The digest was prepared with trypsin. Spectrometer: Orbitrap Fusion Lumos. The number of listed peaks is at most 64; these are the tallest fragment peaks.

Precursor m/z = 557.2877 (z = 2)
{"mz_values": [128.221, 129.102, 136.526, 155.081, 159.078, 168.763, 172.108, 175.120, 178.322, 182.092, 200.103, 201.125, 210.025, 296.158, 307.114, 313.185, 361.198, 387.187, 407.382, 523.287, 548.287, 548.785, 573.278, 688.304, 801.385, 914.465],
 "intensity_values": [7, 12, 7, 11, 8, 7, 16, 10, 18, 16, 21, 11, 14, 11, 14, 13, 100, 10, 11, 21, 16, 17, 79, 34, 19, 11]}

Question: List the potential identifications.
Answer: QALLDPDWR
P(correct): 0.99
Close rivals: -

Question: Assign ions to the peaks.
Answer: 172.108 a2, 175.120 y1, 182.092 b2-H2O, 200.103 b2, 296.158 b3-NH3, 313.185 b3, 361.198 y2, 523.287 b5-H2O, 548.287 p-H2O++, 548.785 p-H2O++ M+1, 573.278 y4, 688.304 y5, 801.385 y6, 914.465 y7